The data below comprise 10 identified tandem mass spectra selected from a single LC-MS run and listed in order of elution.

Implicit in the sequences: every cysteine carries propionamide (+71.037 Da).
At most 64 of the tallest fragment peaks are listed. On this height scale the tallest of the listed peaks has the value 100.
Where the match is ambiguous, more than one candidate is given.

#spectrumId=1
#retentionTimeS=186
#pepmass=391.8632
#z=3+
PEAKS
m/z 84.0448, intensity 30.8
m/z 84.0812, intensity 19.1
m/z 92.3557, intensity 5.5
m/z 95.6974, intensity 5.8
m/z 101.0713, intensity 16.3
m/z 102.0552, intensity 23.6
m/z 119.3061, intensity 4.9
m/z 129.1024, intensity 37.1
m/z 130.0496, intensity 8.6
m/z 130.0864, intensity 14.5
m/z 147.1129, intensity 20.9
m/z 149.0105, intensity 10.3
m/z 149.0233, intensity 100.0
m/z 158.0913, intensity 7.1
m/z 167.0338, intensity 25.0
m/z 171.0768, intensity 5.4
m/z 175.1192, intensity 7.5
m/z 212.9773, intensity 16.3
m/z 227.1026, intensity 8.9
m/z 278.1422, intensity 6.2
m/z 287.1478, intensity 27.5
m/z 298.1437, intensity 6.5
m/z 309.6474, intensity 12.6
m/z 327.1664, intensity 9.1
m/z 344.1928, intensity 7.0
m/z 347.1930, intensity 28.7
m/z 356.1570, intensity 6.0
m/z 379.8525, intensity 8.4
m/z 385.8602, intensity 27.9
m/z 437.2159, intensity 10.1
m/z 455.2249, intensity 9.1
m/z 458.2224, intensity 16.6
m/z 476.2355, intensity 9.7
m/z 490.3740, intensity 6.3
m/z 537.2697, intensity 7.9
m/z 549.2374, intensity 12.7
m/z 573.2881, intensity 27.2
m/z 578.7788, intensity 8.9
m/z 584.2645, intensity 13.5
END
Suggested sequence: QSKQEPEAEK (confident, 99%)
Monoisotopic mass: 1172.5673 Da; Mass error: +0.4 ppm; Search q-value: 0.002; From protein: Solute carrier family 22 member 8 (SLC22A8, F1MII8); Precursor neutral mass: 1172.568 Da
Peak labels: immonium E-18 (84.0448) | immonium K-17 (84.0812) | a1 (101.0713) | immonium E (102.0552) | y1-18 (129.1024) | y1-17 (130.0864) | y1 (147.1129) | y5-18^2 (278.1422) | y5^2 (287.1478) | b3-17 (327.1664) | b3 (344.1928) | y3 (347.1930) | precursor-18^3 (385.8602) | b4-17 (455.2249) | y4-18 (458.2224) | y4 (476.2355) | y5 (573.2881) | b5-17 (584.2645)

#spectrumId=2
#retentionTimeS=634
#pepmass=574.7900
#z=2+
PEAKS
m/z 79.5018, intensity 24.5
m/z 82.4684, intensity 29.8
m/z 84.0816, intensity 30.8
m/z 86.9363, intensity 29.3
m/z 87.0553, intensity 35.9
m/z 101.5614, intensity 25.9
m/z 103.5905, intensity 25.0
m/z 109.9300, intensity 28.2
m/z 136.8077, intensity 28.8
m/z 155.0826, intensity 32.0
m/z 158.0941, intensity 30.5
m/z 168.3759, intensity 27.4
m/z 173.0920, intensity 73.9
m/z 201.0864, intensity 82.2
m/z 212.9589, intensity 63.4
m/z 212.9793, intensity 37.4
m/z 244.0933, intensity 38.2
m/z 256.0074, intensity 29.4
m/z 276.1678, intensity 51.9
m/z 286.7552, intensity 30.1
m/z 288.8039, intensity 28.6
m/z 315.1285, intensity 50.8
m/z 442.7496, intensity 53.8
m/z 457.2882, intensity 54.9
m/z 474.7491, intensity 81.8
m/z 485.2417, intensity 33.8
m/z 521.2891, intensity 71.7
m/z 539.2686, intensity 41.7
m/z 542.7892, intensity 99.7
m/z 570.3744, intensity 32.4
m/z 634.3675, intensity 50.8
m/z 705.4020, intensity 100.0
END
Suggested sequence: AENEALAM(ox)RK (confident, 99%)
Monoisotopic mass: 1147.5656 Da; Mass error: -0.1 ppm; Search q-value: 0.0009; From protein: B-cell receptor-associated protein (BCAP31, Q5E9F1); Precursor neutral mass: 1147.565 Da
Peak labels: immonium K-17 (84.0816) | immonium N (87.0553) | a2 (173.0920) | b2 (201.0864) | b3 (315.1285) | y8-64^2 (442.7496) | y4-64 (457.2882) | y8^2 (474.7491) | y4 (521.2891) | y9^2 (539.2686) | precursor-64^2 (542.7892) | y5 (634.3675) | y6 (705.4020)

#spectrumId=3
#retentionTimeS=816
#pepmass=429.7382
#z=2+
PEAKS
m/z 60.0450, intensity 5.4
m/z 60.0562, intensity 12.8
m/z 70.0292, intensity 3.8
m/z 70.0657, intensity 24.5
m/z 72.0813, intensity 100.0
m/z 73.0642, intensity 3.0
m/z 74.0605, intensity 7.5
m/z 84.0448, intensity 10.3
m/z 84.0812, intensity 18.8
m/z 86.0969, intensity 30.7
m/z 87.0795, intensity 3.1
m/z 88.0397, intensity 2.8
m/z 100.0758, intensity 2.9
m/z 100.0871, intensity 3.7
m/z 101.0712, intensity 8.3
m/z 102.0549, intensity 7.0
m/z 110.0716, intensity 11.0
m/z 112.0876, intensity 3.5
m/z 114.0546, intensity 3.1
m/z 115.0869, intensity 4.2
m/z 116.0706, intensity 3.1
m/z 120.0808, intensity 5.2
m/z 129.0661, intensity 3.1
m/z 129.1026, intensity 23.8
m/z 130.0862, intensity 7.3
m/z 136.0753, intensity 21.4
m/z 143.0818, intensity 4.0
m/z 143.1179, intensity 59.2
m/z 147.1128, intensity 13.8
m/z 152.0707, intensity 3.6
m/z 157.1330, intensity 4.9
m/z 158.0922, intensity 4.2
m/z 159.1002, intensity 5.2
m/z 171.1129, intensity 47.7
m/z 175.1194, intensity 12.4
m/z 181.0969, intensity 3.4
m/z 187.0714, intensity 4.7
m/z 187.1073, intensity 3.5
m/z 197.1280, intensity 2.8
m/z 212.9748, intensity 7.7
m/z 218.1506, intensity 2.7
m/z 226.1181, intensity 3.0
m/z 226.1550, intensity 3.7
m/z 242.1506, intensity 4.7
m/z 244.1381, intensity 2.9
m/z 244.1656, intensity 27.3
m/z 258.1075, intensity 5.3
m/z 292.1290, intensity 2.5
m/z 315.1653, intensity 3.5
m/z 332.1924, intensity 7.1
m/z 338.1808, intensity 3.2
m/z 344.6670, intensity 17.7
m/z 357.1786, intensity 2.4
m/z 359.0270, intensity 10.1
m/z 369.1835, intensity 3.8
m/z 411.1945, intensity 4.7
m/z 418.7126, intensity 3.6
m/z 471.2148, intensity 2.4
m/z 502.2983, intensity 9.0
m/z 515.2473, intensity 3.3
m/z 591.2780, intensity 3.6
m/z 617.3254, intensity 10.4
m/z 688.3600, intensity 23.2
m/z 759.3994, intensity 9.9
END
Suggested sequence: VAADAVNAK (confident, 99%)
Monoisotopic mass: 857.4607 Da; Mass error: +1.4 ppm; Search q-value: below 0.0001; From protein: Thyroid hormone receptor interactor 10 (TRIP10, A2VDU0); Precursor neutral mass: 857.462 Da
Peak labels: immonium V (72.0813) | immonium K-17 (84.0812) | immonium D (88.0397) | int AA-28 (115.0869) | y1-18 (129.1026) | y1-17 (130.0862) | int AA (143.0818) | a2 (143.1179) | y1 (147.1128) | b2 (171.1129) | int AD (187.0714) | y2 (218.1506) | b3 (242.1506) | int AAD (258.1075) | y3-17 (315.1653) | y3 (332.1924) | b4 (357.1786) | y5 (502.2983) | y6 (617.3254) | y7 (688.3600) | y8 (759.3994)

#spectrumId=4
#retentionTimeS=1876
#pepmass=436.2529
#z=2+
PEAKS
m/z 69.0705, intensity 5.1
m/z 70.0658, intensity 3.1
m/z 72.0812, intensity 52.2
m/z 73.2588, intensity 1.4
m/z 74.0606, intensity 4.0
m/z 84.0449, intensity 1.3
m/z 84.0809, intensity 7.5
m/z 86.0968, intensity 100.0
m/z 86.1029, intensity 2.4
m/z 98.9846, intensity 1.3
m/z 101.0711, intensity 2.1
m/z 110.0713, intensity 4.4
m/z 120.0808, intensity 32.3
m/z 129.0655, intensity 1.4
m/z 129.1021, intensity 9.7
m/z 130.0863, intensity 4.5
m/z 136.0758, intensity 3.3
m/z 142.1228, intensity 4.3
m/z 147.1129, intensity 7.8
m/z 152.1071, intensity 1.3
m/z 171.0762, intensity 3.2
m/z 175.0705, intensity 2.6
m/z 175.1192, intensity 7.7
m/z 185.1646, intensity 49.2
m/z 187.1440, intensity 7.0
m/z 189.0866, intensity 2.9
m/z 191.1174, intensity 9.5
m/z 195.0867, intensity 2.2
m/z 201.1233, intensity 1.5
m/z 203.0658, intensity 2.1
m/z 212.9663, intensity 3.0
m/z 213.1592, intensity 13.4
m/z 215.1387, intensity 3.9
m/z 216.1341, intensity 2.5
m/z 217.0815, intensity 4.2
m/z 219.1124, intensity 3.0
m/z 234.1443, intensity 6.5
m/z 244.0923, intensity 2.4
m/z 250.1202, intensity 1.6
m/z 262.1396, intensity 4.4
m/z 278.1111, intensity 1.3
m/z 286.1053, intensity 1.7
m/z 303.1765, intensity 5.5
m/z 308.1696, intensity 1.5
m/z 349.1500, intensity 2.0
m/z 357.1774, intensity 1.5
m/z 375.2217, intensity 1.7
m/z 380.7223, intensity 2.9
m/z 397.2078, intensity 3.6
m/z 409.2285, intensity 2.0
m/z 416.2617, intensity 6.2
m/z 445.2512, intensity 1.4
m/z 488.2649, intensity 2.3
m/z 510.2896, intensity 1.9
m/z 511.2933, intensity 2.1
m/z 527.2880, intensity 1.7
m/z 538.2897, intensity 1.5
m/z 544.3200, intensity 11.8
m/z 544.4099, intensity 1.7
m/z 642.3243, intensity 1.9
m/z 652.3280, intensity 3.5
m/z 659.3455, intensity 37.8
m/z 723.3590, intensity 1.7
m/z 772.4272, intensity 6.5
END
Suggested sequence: VLDQLQR (confident, 99%)
Monoisotopic mass: 870.4923 Da; Mass error: -1.2 ppm; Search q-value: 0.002; From protein: Ubiquitin-like protein 4A (UBL4A, Q3SZ34); Precursor neutral mass: 870.491 Da
Peak labels: immonium V (72.0812) | immonium Q-17 (84.0449) | immonium L/I (86.0968) | immonium Q (101.0711) | y1 (175.1192) | a2 (185.1646) | b2 (213.1592) | int DQ (244.0923) | y2 (303.1765) | int LDQ (357.1774) | y3 (416.2617) | y4-17 (527.2880) | y4 (544.3200) | y5-17 (642.3243) | y5 (659.3455) | y6 (772.4272)

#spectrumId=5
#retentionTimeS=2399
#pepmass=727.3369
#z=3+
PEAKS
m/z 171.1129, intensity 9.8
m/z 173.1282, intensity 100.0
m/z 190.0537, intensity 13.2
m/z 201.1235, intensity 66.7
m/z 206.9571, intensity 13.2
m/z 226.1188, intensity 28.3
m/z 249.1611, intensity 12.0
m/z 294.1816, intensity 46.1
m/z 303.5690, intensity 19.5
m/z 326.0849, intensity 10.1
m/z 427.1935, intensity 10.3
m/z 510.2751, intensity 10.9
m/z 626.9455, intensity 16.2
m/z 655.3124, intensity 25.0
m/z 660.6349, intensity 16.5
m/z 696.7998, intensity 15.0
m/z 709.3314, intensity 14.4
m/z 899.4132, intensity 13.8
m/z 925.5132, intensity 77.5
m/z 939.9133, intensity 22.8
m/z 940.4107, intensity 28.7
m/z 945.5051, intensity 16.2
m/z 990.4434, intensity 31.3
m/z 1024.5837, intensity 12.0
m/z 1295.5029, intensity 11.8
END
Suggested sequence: TVTPQNFSNYESM(ox)KQDFK (fairly confident, 90%)
Monoisotopic mass: 2178.9892 Da; Mass error: -0.1 ppm; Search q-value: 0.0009; From protein: medium-chain acyl-CoA ligase (ACSM3, F1MES1); Precursor neutral mass: 2178.989 Da
Peak labels: a2 (173.1282) | b2 (201.1235) | int PQ (226.1188) | y2 (294.1816) | y15^3 (626.9455) | y11^2 (696.7998) | y7 (899.4132) | y15^2 (939.9133) | y15^2 M+1 (940.4107) | y16^2 (990.4434)

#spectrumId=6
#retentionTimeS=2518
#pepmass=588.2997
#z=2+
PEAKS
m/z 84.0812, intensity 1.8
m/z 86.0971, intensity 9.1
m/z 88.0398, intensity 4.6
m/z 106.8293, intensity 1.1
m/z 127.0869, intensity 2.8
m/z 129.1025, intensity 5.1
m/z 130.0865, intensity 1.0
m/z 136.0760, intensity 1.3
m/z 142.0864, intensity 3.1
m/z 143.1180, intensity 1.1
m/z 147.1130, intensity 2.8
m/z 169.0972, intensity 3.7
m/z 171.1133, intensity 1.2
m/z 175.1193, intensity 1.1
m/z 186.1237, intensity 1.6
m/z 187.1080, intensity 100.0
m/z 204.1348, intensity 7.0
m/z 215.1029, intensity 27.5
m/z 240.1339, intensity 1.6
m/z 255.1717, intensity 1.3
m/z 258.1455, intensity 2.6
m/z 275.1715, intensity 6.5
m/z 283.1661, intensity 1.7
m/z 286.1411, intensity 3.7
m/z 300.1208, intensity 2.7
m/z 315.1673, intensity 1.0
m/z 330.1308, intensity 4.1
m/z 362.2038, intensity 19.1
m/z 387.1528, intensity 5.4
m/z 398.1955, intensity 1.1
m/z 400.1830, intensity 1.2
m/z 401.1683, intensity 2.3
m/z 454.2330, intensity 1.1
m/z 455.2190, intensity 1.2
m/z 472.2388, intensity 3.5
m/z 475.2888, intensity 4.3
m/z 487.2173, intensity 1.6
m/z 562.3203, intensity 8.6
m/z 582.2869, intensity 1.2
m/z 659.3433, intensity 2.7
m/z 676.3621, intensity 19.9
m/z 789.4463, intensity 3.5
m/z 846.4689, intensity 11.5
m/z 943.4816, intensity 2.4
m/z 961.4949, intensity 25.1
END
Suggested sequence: DVDGLNSISAGK (confident, 99%)
Monoisotopic mass: 1174.5830 Da; Mass error: +1.6 ppm; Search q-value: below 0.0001; From protein: C-1-tetrahydrofolate synthase, cytoplasmic (MTHFD1, A4FUD0); Precursor neutral mass: 1174.585 Da
Peak labels: immonium K-17 (84.0812) | immonium L/I (86.0971) | a1 (88.0398) | y1-18 (129.1025) | y1-17 (130.0865) | int GL-28 (143.1180) | y1 (147.1130) | int GL (171.1133) | y2-18 (186.1237) | a2 (187.1080) | y2 (204.1348) | b2 (215.1029) | y3-17 (258.1455) | y3 (275.1715) | int DGL (286.1411) | int LNS (315.1673) | b3 (330.1308) | y4 (362.2038) | b4 (387.1528) | int DGLN (400.1830) | y5 (475.2888) | y6 (562.3203) | y7-17 (659.3433) | y7 (676.3621) | y8 (789.4463) | y9 (846.4689) | y10-18 (943.4816) | y10 (961.4949)

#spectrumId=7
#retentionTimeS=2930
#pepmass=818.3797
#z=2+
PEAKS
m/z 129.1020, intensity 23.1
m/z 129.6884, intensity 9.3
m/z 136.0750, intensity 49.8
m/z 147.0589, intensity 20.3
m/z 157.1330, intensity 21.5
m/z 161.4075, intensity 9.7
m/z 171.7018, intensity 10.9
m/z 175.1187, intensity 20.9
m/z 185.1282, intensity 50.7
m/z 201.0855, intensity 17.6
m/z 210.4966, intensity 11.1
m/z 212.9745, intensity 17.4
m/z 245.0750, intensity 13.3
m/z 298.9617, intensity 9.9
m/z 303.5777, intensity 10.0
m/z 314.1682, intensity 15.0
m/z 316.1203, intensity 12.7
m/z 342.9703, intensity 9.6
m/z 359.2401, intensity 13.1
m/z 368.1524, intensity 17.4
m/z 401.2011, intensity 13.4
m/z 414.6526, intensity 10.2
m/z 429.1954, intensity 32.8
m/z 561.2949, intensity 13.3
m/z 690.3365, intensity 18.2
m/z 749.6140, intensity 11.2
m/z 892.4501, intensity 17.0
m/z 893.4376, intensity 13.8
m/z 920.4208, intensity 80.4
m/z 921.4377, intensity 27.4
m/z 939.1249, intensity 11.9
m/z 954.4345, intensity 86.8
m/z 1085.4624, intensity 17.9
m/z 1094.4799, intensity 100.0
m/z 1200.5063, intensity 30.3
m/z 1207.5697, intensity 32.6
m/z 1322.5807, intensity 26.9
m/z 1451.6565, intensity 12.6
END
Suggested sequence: LAEDLCTEESDLAR (confident, 99%)
Monoisotopic mass: 1634.7458 Da; Mass error: -0.6 ppm; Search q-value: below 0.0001; From protein: MMS19 nucleotide excision repair protein homolog (MMS19, E1BP36); Precursor neutral mass: 1634.745 Da
Peak labels: a2 (157.1330) | y1 (175.1187) | b2 (185.1282) | int AE (201.0855) | int ED (245.0750) | b3 (314.1682) | y3 (359.2401) | a4 (401.2011) | b4 (429.1954) | y5 (561.2949) | y6 (690.3365) | y8 (920.4208) | y9 (1094.4799) | y10 (1207.5697) | y11 (1322.5807) | y12 (1451.6565)

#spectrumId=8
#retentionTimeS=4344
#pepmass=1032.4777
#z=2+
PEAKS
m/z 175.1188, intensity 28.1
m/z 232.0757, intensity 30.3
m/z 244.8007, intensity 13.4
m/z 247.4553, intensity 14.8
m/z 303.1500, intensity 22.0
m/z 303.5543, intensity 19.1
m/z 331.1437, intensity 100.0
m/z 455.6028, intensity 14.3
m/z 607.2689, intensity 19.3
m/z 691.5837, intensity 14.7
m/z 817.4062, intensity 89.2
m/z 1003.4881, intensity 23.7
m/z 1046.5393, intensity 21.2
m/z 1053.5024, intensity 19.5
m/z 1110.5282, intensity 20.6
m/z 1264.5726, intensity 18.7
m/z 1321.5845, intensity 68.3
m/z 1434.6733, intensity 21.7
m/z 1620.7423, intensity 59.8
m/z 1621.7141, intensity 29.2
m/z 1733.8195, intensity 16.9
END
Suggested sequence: CGVIGEIGCSWPLTDSER (confident, 99%)
Monoisotopic mass: 2062.9452 Da; Mass error: -2.1 ppm; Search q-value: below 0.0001; From protein: N-acetyltaurine hydrolase (PTER, A6QLJ8); Precursor neutral mass: 2062.941 Da
Peak labels: y1 (175.1188) | b2 (232.0757) | a3 (303.1500) | b3 (331.1437) | y5 (607.2689) | y7 (817.4062) | y8 (1003.4881) | y10 (1264.5726) | y11 (1321.5845) | y12 (1434.6733) | y14 (1620.7423) | y15 (1733.8195)

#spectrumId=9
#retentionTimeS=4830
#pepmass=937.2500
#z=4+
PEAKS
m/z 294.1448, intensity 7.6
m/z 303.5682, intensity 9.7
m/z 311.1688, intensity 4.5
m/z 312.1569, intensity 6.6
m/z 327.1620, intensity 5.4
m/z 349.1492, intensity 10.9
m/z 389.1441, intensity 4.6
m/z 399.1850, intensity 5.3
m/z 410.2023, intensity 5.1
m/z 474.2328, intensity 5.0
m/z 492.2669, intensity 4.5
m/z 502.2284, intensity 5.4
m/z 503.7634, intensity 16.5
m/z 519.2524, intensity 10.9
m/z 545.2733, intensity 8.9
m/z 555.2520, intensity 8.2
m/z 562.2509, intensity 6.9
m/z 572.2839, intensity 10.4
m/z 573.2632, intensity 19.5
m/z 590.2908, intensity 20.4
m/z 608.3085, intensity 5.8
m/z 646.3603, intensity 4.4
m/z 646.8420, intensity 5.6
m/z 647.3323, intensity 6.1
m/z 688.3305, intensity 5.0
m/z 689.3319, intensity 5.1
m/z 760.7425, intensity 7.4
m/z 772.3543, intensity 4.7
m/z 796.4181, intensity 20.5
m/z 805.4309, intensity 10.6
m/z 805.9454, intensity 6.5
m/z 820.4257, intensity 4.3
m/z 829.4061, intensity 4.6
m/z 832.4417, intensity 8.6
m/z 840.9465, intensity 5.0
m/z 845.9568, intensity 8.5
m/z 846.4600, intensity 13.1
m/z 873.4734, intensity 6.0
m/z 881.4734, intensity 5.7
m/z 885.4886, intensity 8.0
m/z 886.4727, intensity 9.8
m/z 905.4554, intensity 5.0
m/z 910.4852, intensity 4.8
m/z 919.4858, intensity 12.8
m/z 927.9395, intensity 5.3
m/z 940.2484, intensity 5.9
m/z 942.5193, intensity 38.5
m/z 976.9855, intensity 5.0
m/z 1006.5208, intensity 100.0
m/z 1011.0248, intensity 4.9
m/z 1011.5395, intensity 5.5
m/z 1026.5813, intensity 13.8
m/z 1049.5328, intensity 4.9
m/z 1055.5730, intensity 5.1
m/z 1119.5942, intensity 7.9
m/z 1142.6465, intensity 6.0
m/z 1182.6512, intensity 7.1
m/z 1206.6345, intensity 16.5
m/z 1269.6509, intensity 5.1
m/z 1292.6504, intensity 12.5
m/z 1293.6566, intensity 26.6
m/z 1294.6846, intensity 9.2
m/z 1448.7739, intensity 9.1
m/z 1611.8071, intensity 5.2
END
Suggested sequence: NSFGLAPAAPLQVHAPLSPTQTVEISLPLSTAGSVM(ox)K (fairly confident, 90%)
Monoisotopic mass: 3744.9760 Da; Mass error: -1.4 ppm; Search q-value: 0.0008; From protein: AP complex subunit beta (AP1B1, A0AAA9T8P4); Precursor neutral mass: 3744.971 Da
Peak labels: y2 (294.1448) | int APAA (311.1688) | int PTQ (327.1620) | b3 (349.1492) | b4-17 (389.1441) | b5-17 (502.2284) | y10^2 (503.7634) | b5 (519.2524) | b6-18 (572.2839) | b6-17 (573.2632) | b6 (590.2908) | y6 (608.3085) | int PLQVHA (646.3603) | b9 (829.4061) | b18^2 (886.4727) | y10-64 (942.5193) | y10 (1006.5208) | y11 (1119.5942) | y12 (1206.6345) | y14 (1448.7739)

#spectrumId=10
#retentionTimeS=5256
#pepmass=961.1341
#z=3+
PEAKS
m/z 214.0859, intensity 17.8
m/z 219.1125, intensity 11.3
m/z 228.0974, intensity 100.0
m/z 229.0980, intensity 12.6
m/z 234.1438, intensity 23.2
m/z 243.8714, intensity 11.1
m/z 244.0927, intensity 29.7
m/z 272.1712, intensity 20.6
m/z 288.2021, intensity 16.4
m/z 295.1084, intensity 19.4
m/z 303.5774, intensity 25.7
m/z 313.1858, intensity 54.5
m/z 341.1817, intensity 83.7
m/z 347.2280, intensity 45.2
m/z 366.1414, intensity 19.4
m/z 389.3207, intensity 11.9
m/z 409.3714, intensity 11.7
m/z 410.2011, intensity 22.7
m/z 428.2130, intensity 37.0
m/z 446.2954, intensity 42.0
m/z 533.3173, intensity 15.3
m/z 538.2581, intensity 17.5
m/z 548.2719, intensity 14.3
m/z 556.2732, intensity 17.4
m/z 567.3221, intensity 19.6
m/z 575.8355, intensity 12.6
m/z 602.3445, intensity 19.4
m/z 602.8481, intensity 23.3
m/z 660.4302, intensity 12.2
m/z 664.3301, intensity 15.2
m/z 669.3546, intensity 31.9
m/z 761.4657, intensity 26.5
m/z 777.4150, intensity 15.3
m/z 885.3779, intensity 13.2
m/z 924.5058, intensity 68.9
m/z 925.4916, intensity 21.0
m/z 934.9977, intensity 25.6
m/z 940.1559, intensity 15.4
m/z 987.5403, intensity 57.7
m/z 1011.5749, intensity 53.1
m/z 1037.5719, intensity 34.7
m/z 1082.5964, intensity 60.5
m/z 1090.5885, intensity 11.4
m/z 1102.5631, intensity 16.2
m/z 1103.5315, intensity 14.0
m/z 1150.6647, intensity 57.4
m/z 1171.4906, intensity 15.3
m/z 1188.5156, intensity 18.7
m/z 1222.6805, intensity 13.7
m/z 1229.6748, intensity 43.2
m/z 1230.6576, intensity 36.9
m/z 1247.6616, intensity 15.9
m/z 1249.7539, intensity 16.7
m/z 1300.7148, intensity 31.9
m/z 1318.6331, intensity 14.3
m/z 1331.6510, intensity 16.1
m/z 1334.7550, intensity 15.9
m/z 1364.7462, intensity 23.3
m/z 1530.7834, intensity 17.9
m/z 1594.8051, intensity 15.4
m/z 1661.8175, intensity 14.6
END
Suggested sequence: (ac)-ANLSQLM(ox)ENEVFM(ox)AFASYTTIVLSK (confident, 99%)
Monoisotopic mass: 2880.3925 Da; Mass error: -4.2 ppm; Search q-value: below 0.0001; From protein: Microsomal glutathione S-transferase 1 (MGST1, Q64L89); Precursor neutral mass: 2880.380 Da
Peak labels: int AF (219.1125) | b2 (228.0974) | b2 M+1 (229.0980) | y2 (234.1438) | int EN (244.0927) | int FM(ox) (295.1084) | a3 (313.1858) | b3 (341.1817) | y3 (347.2280) | b4-18 (410.2011) | b4 (428.2130) | y4 (446.2954) | b5-18 (538.2581) | b5 (556.2732) | y6 (660.4302) | b6 (669.3546) | y7 (761.4657) | y9 (1011.5749) | y10 (1082.5964) | b10-17 (1171.4906) | b10 (1188.5156) | y11 (1229.6748) | y12 (1300.7148) | y23-18^2 (1318.6331) | y14 (1594.8051)

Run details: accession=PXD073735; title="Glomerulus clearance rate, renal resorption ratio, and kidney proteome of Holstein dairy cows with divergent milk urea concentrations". Source organism: Bos taurus. Kidney cortex and medulla powder was lysed, separated by SDS-PAGE, and each lane cut into 10 slices for in-gel trypsin digestion. Peptides were run on EASY-nLC 1200 C18 nanoLC with a Q Exactive HF Orbitrap; slice data merged per animal. Sample conditions: strain: German Holstein; material: kidney cortex and medulla; medium: total mixed ration, 15% crude protein. Digestion protease: trypsin. Instrument for these spectra: Q Exactive HF.